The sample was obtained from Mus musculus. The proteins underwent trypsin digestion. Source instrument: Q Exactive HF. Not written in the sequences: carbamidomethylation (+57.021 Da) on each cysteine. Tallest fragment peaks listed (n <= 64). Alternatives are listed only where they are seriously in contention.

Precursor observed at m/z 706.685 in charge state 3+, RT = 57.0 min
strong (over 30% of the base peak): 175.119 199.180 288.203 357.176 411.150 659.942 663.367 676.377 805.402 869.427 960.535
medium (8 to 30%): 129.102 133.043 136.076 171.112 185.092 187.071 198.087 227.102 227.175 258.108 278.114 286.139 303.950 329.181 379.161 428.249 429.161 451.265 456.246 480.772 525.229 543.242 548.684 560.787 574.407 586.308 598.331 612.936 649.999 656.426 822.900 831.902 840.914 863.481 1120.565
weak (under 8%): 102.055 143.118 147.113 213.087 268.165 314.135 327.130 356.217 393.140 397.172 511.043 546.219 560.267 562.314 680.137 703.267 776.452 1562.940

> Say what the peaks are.
147.11 y1 +K, 562.31 y5, 663.37 y6 +T, 776.45 y7 +L, 863.48 y8 +S, 960.54 y9 +P, 480.77 y9++, 1120.57 y10 +C, 560.79 y10++, 831.90 y15++, 171.11 b2 +VA, 357.18 b4 +GE, 456.25 b5 +V, 129.10 y1-H2O, 822.90 y15-H2O++, 143.12 a2, 329.18 a4, 428.25 a5, 258.11 internal-AGE, 286.14 internal-GEV, 314.14 internal-PES, 543.24 internal-PESTQ, 703.27 internal-PESTQC, 102.06 imm E, 133.04 imm C(cam)

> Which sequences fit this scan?
VAGEVPESTQCPSLTSLNTK - firm, 99%